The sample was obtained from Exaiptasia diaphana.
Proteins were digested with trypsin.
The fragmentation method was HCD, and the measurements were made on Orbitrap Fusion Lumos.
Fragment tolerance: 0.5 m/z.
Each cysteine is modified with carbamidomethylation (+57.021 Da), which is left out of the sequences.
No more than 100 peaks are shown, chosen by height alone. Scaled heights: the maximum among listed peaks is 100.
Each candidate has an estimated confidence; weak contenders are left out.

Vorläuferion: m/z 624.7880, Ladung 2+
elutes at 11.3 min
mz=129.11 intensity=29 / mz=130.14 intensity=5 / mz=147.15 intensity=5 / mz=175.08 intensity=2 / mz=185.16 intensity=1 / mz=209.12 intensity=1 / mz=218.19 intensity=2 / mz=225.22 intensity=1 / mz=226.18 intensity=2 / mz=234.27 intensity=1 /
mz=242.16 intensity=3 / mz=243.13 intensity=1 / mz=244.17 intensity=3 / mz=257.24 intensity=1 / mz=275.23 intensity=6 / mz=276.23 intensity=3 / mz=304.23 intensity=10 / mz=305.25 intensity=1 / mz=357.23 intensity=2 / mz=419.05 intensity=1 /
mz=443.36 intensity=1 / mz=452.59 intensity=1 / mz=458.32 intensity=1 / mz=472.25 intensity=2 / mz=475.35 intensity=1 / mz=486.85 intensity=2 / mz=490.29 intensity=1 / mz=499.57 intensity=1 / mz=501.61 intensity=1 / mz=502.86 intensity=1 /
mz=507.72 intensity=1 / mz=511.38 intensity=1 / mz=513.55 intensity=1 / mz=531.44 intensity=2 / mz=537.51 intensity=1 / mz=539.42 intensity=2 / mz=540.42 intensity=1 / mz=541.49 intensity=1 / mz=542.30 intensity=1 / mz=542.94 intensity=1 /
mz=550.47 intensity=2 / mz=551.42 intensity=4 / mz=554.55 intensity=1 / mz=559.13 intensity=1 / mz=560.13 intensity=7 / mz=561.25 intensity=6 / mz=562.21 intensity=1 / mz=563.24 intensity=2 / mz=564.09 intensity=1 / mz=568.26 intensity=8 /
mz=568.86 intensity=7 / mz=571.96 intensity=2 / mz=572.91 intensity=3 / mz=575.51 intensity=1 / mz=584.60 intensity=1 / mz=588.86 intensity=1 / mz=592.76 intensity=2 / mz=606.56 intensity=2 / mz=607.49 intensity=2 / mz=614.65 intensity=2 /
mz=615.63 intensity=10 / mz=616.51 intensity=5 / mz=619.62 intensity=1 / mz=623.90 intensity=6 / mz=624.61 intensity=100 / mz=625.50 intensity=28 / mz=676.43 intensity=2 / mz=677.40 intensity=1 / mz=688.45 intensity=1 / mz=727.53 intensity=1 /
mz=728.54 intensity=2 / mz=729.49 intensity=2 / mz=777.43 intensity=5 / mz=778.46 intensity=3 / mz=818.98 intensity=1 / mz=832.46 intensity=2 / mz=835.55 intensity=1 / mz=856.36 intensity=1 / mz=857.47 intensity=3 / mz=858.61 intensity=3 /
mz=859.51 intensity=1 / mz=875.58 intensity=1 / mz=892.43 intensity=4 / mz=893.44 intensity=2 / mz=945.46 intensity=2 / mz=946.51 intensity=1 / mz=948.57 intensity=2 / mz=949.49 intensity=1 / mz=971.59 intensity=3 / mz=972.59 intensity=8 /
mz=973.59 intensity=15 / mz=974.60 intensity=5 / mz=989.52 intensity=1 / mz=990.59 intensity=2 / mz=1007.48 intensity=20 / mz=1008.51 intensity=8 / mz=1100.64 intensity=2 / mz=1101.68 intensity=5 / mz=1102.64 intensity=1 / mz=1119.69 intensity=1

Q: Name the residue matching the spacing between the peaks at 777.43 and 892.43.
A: Difference 115.00, in line with aspartate (D) (residue mass 115.03).

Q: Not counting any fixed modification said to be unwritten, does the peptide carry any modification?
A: The answer is no.

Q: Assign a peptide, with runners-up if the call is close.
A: IKDDTDAADER - very strong, 99%

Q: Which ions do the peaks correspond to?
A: 1007.48 [y9]; 615.63 [precursor-H2O(2+)]; 304.23 [y2]; 1008.51 [y9 isotope]; 568.26 [y10(2+)]; 777.43 [y7]; 892.43 [y8]; 242.16 [b2]; 778.46 [y7 isotope]; 893.44 [y8 isotope]; 676.43 [y6]; 175.08 [y1]; 945.46 [b9]; 357.23 [b3]; 989.52 [y9-H2O]; 225.22 [b2-NH3]; 688.45 [b6]; 490.29 [y4]; 946.51 [b9 isotope]; 677.40 [y6 isotope]

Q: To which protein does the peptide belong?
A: Tropomyosin (A0A913XRC7), residues 13 to 23.

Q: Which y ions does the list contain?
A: y1, y2, y4, y6, y7, y8, y9 and y10.